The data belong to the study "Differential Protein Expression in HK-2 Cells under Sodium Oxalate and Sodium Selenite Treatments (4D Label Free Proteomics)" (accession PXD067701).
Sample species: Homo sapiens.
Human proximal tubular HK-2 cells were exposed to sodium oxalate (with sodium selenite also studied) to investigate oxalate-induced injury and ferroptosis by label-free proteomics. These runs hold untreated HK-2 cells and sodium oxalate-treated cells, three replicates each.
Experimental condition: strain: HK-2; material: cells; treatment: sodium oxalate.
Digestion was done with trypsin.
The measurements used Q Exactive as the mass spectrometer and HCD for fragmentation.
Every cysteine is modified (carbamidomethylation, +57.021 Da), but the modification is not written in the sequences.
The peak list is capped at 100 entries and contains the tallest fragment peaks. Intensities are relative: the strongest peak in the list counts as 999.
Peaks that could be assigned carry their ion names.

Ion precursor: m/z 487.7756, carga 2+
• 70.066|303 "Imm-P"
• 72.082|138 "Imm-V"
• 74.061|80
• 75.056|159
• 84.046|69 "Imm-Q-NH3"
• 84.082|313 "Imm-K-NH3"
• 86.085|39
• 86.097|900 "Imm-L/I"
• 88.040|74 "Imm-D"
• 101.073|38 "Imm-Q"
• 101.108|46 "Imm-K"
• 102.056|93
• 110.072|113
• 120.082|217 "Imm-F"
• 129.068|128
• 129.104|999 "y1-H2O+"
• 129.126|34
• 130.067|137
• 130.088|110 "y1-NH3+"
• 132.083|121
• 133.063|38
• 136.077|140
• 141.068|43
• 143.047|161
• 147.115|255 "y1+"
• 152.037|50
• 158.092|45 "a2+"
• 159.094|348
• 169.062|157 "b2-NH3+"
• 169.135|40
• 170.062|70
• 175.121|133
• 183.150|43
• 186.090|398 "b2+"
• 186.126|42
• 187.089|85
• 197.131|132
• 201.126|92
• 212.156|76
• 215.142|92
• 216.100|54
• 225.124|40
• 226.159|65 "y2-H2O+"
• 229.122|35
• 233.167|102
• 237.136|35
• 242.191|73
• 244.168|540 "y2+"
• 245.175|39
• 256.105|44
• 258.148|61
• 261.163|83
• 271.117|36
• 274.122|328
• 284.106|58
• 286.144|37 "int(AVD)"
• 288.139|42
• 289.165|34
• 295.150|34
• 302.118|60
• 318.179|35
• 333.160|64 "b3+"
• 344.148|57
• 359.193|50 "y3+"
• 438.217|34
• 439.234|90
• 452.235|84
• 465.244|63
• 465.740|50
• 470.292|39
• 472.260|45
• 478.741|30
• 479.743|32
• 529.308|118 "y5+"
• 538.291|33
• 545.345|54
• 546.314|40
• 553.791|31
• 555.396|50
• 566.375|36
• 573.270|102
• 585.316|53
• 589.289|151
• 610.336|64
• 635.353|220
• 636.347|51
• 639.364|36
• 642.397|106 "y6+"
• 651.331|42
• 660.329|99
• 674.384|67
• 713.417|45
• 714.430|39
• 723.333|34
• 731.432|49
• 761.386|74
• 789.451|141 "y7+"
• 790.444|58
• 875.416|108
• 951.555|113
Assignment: GQFLAVDPK
Confidence in the match: very high
Precursor error: +13.7 ppm
Matched intensity: 47%
Cleavages seen: 6 of 8
Protein: Splicing factor 3B subunit 3 (SF3B3, Q15393)
Residues: 118-126
Organism: Homo sapiens
Precursor neutral mass: 973.537 Da
Termini: one end was not made by the enzyme
Stretches of unproven order: G1-Q2, A5-V6